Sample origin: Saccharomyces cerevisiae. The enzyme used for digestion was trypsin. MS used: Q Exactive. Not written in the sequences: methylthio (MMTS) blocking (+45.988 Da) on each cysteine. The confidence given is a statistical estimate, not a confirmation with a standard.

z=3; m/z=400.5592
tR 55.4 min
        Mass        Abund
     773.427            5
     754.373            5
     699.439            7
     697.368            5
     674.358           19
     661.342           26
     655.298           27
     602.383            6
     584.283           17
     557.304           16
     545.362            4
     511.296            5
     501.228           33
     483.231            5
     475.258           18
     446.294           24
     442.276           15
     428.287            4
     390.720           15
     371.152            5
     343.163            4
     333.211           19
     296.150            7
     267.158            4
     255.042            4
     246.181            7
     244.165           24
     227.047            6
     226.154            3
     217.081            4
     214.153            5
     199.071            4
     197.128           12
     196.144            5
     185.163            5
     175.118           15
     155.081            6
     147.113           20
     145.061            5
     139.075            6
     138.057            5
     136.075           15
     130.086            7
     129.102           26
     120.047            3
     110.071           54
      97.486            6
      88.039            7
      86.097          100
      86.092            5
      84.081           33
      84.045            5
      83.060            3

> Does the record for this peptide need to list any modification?
None.

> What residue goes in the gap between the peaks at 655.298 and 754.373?
The gap comes to 99.075. The residue that fits is valine (V), residue mass 99.068.

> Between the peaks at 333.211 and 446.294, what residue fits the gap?
A difference of 113.083 is observed; it matches leucine or isoleucine (L/I), residue mass 113.084.

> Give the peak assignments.
147.113: y1 +K
246.181: y2 +V
333.211: y3 +S
446.294: y4 +I
545.362: y5 +V
602.383: y6 +G
699.439: y7 +P
501.228: b5
655.298: b7 +PG
754.373: b8 +V
129.102: y1-H2O
130.086: y1-NH3
428.287: y4-H2O
84.045: imm(E-H2O)
84.081: imm(K-NH3)
86.097: imm(L/I)
88.039: imm(D)

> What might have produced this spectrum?
KGEADPGVISVK - 99%

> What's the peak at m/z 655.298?
The peak at m/z 655.298 belongs to b7, i.e. the first 7 residues (KGEADPG), charge 1+.

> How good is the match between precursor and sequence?
m/z (calc) = 400.5592; error = 0.0 ppm.